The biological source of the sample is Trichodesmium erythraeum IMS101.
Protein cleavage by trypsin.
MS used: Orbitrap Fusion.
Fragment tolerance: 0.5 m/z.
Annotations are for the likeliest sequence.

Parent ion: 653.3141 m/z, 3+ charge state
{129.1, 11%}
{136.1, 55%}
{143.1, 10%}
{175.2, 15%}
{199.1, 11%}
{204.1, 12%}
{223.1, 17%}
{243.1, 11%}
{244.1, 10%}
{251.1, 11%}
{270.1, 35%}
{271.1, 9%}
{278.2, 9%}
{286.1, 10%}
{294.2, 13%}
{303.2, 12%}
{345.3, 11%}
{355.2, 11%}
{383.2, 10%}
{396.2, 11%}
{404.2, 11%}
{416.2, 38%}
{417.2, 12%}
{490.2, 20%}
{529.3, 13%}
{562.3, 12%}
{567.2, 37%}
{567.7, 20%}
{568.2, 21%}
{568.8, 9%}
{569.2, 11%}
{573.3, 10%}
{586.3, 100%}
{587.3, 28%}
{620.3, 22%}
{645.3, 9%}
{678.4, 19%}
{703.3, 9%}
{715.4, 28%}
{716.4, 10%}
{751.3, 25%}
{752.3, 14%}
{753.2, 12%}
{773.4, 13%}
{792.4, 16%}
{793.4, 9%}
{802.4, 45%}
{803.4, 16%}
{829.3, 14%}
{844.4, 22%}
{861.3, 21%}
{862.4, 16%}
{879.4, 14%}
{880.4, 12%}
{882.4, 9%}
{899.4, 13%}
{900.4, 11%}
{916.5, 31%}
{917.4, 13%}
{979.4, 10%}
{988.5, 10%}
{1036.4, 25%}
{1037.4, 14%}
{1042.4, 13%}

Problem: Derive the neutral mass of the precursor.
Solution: The expression (m/z − 1.00728) × 3 evaluates to 1956.920 Da.

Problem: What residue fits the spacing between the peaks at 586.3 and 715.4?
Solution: The gap amounts to 129.1; the matching residue is glutamate (E) at residue mass 129.0.

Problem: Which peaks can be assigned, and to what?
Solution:
m/z 586.3: y5
m/z 136.1: imm. Y
m/z 802.4: y7
m/z 416.2: y3
m/z 916.5: y8
m/z 715.4: y6
m/z 587.3: y5 isotope
m/z 861.3: b8-18
m/z 792.4: b7
m/z 803.4: y7 isotope
m/z 175.2: y1
m/z 879.4: b8
m/z 917.4: y8 isotope
m/z 1042.4: b9
m/z 899.4: y8-17
m/z 529.3: y4
m/z 303.2: y2
m/z 562.3: b5
m/z 417.2: y3 isotope
m/z 286.1: y2-17
m/z 716.4: y6 isotope
m/z 793.4: b7 isotope
m/z 645.3: b6-18

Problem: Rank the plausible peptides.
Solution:
#1 KDNFGTESYNSEGLIQR (confidence 99%)

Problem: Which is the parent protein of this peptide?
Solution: Delta-aminolevulinic acid dehydratase (Tery_4608, Q10VZ2), residues 94 to 110.

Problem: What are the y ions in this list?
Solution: y1, y2, y3, y4, y5, y6, y7 and y8.

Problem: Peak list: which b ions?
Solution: b5, b7, b8 and b9.

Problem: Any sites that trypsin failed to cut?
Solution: Missed cleavages: 1; C-terminal to K1.